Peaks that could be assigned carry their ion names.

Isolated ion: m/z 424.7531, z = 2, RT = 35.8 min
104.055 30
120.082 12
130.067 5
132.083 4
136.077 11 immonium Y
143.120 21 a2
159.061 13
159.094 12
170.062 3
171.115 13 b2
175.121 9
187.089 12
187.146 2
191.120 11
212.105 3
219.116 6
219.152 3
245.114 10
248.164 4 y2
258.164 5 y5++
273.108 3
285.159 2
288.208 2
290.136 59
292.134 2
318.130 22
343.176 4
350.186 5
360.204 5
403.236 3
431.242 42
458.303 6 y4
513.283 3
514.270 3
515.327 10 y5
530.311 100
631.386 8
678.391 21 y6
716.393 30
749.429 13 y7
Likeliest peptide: VAYGPLTK, probability 99%
Calculated mass: 847.4804 Da; Error: +13.3 ppm; Intensity explained: 19%; Backbone bonds with an ion: 5 of 7; Residues the ladder does not order: P5-L6, T7-K8
Further peaks fit a co-eluting peptide: MWVANAR, charge 2, m/z 424.22; its peaks: y1 175.121, b2 318.130, y3 360.204, y4 431.242, y5 530.311, y6 716.393

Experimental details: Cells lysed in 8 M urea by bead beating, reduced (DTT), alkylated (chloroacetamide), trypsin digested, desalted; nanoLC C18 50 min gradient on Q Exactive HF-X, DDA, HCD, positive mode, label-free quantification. Sample details: material: bacterial cells; medium: meat simulation medium; time: exponential growth phase. The digesting enzyme was trypsin. Fragmentation: HCD; instrument: Q Exactive HF-X.